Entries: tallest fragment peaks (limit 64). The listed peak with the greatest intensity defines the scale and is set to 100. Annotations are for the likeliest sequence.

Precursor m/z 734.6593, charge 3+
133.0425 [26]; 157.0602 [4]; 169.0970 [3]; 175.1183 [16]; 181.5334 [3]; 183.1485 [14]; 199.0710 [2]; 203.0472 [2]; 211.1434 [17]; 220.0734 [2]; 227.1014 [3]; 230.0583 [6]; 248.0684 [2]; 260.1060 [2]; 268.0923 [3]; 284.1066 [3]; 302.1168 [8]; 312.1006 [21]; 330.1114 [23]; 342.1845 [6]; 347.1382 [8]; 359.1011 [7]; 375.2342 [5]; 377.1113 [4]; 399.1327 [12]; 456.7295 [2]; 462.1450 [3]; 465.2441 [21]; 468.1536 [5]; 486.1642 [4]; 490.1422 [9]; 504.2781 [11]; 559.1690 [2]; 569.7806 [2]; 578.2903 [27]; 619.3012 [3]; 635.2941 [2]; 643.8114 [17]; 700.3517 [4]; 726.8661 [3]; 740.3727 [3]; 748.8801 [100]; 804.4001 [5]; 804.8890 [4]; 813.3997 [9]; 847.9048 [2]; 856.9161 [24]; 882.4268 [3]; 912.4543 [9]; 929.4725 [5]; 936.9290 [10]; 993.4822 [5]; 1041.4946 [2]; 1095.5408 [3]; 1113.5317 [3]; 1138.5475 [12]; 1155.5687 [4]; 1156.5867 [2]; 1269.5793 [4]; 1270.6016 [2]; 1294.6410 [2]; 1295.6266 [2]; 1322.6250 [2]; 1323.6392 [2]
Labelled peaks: 175.1183 y1 +R, 375.2342 y3 +TV, 504.2781 y4 +E, 619.3012 y5 +D, 929.4725 y8 +PGR, 465.2441 y8²⁺, 1155.5687 y10 +PE, 578.2903 y10²⁺, 643.8114 y11²⁺ +M, 700.3517 y12²⁺ +I, 748.8801 y13²⁺ +P, 813.3997 y14²⁺ +E, 856.9161 y15²⁺ +S, 936.9290 y16²⁺ +C[Carbamidomethyl], 330.1114 b3 +C[Pyro-carbamidomethyl]SV, 490.1422 b4 +C[Carbamidomethyl], 912.4543 y8-NH3, 456.7295 y8-NH3²⁺, 1041.4946 y9-NH3, 1138.5475 y10-NH3, 569.7806 y10-NH3²⁺, 1269.5793 y11-NH3, 635.2941 y11-NH3²⁺, 740.3727 y13-NH3²⁺, 804.4001 y14-H2O²⁺, 804.8890 y14-NH3²⁺, 847.9048 y15-H2O²⁺, 312.1006 b3-H2O, 559.1690 b5-H2O, 203.0472 a2, 302.1168 a3, 462.1450 a4, 183.1485 int PI-CO, 211.1434 int PI, 220.0734 int C[Carbamidomethyl]S-CO, 227.1014 int EP, 230.0583 int C[Carbamidomethyl]S-H2O, 248.0684 int C[Carbamidomethyl]S, 260.1060 int VC[Carbamidomethyl], 342.1845 int PIM, 347.1382 int SVC[Carbamidomethyl], 359.1011 int C[Carbamidomethyl]SE-H2O, 377.1113 int C[Carbamidomethyl]SE, 133.0425 immonium C(cam)
Peptide candidates: {"C[Pyro-carbamidomethyl]SVC[Carbamidomethyl]SEPIMPEPGRDETVR": "70%", "something unlisted": "30%"}

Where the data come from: The sample comes from Mus musculus. Sample conditions: material: liver extracellular matrix scaffold; genotype: wild type (Mfap2+/+ littermate); treatment: carbon tetrachloride (CCl4) injection; time: 8 weeks of CCl4; extract: decellularized insoluble matrix, in-solution digest. The enzyme used for digestion was trypsin. MS instrument: LTQ Orbitrap Elite | fragmentation: HCD.